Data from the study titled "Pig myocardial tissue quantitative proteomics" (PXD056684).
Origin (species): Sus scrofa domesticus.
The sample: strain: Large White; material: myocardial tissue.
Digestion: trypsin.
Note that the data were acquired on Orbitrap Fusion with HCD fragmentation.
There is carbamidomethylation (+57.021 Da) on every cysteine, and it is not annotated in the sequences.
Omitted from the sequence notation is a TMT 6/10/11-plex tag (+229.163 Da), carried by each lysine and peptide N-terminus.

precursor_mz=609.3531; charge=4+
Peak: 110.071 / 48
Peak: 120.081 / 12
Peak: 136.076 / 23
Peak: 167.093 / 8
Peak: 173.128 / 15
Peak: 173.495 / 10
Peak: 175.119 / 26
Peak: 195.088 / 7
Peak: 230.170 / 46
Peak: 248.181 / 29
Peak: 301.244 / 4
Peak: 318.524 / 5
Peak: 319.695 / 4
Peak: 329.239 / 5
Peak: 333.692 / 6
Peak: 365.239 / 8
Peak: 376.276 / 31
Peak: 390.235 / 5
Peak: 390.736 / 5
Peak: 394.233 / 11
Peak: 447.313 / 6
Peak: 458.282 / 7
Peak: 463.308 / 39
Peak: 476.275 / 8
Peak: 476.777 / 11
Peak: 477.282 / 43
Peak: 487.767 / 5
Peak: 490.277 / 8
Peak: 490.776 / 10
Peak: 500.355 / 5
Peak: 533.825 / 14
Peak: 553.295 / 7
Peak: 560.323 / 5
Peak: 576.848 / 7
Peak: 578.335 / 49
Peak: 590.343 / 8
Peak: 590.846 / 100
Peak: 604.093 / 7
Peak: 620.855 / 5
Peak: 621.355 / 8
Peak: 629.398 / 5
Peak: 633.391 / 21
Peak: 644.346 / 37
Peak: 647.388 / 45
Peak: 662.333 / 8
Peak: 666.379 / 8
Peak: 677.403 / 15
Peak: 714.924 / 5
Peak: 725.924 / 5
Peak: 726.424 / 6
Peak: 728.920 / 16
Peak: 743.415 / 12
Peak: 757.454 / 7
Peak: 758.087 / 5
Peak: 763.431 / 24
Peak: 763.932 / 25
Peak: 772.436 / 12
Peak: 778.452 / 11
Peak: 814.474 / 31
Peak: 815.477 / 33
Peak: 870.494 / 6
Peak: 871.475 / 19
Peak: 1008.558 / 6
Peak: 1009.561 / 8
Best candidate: HKNDINIYSLTVDSK
Conf.: 99%
Modifications: only the fixed ones; Chemical formula: C100[13C]12H183N24[15N]3O32; Error: -0.1 ppm; Bonds covered: 11 of 14; Stretches of unproven order: H1-D4
Peak labels:
110.071  imm(H)
136.076  imm(Y)
230.170  intact tag
318.524  b(4)^3
376.276  y(1)
394.233  b(6)^3
463.308  y(2)
477.282  b(4)^2
533.825  b(5)^2
560.323  y(3)-H2O
578.335  y(3)
590.846  b(6)^2
647.388  b(7)^2
677.403  y(4)
728.920  b(8)^2
763.431  b(9)-H2O^2
763.932  b(9)-H2O^2 isotope
772.436  b(9)^2
778.452  y(5)
870.494  b(11)-H2O^2